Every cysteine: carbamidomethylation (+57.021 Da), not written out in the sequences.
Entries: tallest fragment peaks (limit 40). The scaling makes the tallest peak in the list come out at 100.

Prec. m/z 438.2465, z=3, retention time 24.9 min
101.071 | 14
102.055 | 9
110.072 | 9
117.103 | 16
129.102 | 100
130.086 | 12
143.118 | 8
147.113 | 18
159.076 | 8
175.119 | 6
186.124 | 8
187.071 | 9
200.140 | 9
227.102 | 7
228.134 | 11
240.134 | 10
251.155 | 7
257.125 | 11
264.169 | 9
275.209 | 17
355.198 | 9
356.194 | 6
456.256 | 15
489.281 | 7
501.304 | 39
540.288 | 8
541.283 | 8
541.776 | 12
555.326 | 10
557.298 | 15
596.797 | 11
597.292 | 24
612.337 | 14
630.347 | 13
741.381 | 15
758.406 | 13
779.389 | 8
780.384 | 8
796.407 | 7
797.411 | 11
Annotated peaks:
y(1)-H2O: 129.102
y(4): 501.304
y(1): 147.113
y(2): 275.209
b(5): 456.256
y(6)-NH3: 741.381
y(10)(2+): 557.298
y(5)-H2O: 612.337
Imm-Q: 101.071
y(6): 758.406
y(5): 630.347
y(1)-NH3: 130.086
int(AAN): 257.125
b(6): 555.326
Imm-E: 102.055
int(PEK): 355.198
b(2): 200.140
y(4)(2+): 251.155
int(AANV): 356.194
Sequence: AKAANVQEPEKK
Estimated confidence: 0.99
Close rivals: none
Mods: none
Calculated mass: 1311.7147 Da
Precursor error: +2.3 ppm
Matched intensity: 63%
From protein: Ribosomal RNA processing protein 1 homolog A (RRP1, P56182)
Species: Homo sapiens
Neutral mass: 1311.718 Da

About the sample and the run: The sample was sourced from Homo sapiens. Sample details: strain: HCC1937; material: cells; extract: HLA class I bound peptides (immunoprecipitation); method: Q Exactive. Fragmentation = HCD.